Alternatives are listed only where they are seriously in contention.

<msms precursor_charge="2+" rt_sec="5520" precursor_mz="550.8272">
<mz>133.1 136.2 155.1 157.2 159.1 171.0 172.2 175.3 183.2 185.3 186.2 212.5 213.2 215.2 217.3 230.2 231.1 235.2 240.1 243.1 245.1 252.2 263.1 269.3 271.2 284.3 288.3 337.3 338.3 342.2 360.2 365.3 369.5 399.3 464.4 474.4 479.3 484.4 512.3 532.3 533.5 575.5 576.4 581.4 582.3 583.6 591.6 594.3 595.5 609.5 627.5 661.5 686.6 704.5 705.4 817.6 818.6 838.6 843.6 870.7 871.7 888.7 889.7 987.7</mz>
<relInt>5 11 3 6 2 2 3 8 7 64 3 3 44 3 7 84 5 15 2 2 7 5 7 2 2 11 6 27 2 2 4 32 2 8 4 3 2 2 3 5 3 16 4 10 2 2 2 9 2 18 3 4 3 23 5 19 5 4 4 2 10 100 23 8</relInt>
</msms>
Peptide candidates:
1) LVALETWLR, probability 99%
Modified residues: none; Theoretical neutral mass: 1099.6390 Da; Bonds covered: 8 of 8; Species: Deinococcus radiodurans; Precursor neutral mass: 1099.640 Da; Order not fixed by the main ion series: none
Peaks accounted for:
888.7	y7
185.3	a2
213.2	b2
889.7	y7 M+1
704.5	y5
817.6	y6
609.5	b6-H2O
575.5	y4
284.3	b3
871.7	y7-NH3
175.3	y1
987.7	y8
157.2	y1-H2O
288.3	y2
705.4	y5 M+1
818.6	y6 M+1
576.4	y4 M+1
627.5	b6
474.4	y3
271.2	y2-NH3
870.7	y7-H2O
159.1	W immonium

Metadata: Sample organism: Deinococcus radiodurans R1 = ATCC 13939 = DSM 20539. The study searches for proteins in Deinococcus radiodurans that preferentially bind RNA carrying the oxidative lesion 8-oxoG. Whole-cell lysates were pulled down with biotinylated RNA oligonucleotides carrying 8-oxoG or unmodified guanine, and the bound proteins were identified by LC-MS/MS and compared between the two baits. The sample: strain: R1 (ATCC 13939); material: whole-cell lysate; genotype: wild type; treatment: 8-oxoG-modified RNA bait; medium: TGY; time: harvested at OD600 0.8; extract: RNA affinity pull-down eluate. Digestion of the proteins employed trypsin. Fragmentation used: HCD. Fragment m/z values are accurate only to about 0.5.